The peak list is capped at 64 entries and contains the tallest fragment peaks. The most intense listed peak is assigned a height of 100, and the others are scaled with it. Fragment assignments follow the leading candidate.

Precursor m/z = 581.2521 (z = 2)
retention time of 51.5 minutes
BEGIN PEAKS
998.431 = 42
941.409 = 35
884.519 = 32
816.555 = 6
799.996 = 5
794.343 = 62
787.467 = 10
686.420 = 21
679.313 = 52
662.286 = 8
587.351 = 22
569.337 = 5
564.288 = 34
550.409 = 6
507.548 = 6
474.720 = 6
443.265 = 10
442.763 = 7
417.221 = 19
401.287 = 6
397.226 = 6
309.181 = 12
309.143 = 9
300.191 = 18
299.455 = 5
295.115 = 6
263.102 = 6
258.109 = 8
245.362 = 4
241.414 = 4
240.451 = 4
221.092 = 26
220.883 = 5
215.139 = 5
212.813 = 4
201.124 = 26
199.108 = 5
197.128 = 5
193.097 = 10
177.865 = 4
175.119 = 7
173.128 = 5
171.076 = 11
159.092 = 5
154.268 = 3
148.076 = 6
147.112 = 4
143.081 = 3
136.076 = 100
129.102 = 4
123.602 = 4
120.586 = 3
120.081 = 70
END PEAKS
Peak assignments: 175.119 [y1+], 417.221 [y3+], 564.288 [y4+], 679.313 [y5+], 794.343 [y6+], 941.409 [y7+], 998.431 [y8+], 221.092 [b2+], 662.286 [y5-NH3+], 193.097 [a2+], 263.102 [internal FD], 120.081 [immonium F], 136.076 [immonium Y]
Match: YGFDDFNQR, 99%
Mods: none
Elemental formula: C52H68N14O17
Calculated monoisotopic mass: 1160.4887 Da
Mass error: +0.8 ppm
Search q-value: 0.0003
Organism: Candidatus Thiodictyon
Observed mass: 1160.490 Da

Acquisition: Derived from Candidatus Thiodictyon syntrophicum str. Cad16. Conditions of this sample: strain: Cad16T; genome: GCA_002813775.1; material: cells from in situ dialysis bag culture; medium: autotrophic Pfennig's medium II; setting: Lake Cadagno chemocline, in situ. Protease used: trypsin. Fragmentation: HCD; instrument: Q Exactive.